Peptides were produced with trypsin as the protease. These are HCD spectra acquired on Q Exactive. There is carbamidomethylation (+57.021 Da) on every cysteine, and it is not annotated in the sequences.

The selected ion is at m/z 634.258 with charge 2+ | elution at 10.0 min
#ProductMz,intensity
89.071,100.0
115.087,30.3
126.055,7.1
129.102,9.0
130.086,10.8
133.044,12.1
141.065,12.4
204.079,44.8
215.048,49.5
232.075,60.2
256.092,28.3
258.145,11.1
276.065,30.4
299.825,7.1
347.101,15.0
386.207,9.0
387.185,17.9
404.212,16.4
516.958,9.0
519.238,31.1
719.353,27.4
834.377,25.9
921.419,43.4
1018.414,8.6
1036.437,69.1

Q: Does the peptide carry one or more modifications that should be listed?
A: Negative.

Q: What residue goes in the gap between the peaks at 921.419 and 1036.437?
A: Taking the difference yields 115.018, in agreement with aspartate (D), residue mass 115.027.

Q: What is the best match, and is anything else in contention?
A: ACDSDSLDQEK 99%

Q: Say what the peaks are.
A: 129.10 (y1-H2O); 130.09 (y1-NH3); 133.04 (imm. C(cam)); 204.08 (a2); 232.08 (b2); 258.15 (y2-H2O); 276.07 (internal CD); 347.10 (b3); 386.21 (y3-H2O); 387.19 (y3-NH3); 404.21 (y3); 519.24 (y4); 719.35 (y6); 834.38 (y7); 921.42 (y8); 1036.44 (y9)